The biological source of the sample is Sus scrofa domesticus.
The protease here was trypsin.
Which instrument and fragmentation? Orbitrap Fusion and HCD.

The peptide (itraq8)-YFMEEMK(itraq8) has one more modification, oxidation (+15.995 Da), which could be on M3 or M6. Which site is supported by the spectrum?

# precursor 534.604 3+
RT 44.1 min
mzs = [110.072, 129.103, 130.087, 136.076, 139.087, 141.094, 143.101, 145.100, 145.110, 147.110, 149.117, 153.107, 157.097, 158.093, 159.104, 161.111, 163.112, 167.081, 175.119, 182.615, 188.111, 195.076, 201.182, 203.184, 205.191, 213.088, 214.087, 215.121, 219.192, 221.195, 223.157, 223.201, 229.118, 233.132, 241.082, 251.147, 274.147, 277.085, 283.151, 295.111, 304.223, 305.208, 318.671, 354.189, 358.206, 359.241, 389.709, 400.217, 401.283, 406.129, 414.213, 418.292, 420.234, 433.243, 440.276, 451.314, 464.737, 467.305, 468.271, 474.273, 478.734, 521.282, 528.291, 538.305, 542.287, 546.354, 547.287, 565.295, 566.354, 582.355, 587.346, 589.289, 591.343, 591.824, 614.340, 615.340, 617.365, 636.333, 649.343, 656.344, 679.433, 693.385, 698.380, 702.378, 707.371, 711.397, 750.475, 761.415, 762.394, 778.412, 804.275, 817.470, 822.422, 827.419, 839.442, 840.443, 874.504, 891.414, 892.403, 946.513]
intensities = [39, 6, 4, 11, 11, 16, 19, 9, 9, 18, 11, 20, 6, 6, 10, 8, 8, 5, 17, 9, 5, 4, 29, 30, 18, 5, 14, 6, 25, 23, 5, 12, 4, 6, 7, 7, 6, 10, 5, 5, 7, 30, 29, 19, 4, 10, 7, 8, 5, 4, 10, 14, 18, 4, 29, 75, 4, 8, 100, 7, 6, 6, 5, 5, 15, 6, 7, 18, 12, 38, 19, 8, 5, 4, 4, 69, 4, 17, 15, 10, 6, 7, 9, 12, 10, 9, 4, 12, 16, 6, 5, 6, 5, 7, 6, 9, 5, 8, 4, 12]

Evidence: y2 at 582.355, y3 at 711.397 and y4 at 840.443. Fits M3. Does not fit M6. The position is M3, as in (itraq8)-YFM(ox)EEMK(itraq8).

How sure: firm, 99%
Peak assignments:
y1	451.31
y2	582.36
y3	711.40
y4	840.44
b1	468.27
b2	615.34
b4	891.41
y3-H2O	693.39
y4-H2O	822.42
b3-CH4SO	698.38
b4-CH4SO	827.42
a1	440.28
a2	587.35
imm(Y)	136.08
whole tag	305.21